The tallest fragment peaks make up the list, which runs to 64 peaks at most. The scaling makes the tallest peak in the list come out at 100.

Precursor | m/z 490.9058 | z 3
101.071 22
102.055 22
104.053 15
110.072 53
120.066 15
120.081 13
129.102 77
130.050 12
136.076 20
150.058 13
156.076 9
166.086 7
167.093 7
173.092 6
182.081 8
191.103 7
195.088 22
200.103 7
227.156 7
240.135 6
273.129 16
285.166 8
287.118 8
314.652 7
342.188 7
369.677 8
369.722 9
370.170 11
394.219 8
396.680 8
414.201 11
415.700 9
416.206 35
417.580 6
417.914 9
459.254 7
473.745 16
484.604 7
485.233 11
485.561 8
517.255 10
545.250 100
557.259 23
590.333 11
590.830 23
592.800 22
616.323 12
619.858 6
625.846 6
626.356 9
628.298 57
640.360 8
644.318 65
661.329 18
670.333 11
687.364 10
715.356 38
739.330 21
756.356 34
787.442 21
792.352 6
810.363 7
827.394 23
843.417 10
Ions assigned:
101.071: Imm-Q
102.055: Imm-E
104.053: Imm-M
110.072: Imm-H
150.058: y_1
200.103: internal-AQ
273.129: b_4^2
285.166: b_2
287.118: y_2
314.652: y_5^2
342.188: internal-ANR
370.170: y_6-17^2
414.201: y_7^2
416.206: b_3
485.233: parent-17^3
517.255: a_4
545.250: b_4
557.259: y_4
592.800: b_10^2
616.323: a_5
628.298: y_5
644.318: b_5
661.329: b_11^2
687.364: a_6
715.356: b_6
739.330: y_6-17
756.356: y_6
810.363: y_7-17
827.394: y_7
843.417: b_7
Likeliest peptide: RQMEVAQANRHM
Est. probability: 99%
Molecular formula: C58H99N23O18S2
Monoisotopic mass: 1469.6980 Da
Precursor error: -1.6 ppm
Share of listed intensity explained: 63%
Bond coverage: 9 of 11
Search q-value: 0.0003
Taxon: Homo sapiens
Precursor neutral mass: 1469.696 Da
Order not shown by the fragments: R1-Q2, N9-R10

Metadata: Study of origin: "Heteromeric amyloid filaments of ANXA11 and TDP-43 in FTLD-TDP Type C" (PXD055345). Source organism: Homo sapiens. Experimental condition: material: prefrontal cortex, sarkosyl-insoluble filament extract; clinical group: FTLD-TDP type C; extract: sarkosyl-insoluble, chymotrypsin digest; fraction: 2. The digestion used chymotrypsin. Fragmentation by HCD; spectra measured on Q Exactive Plus.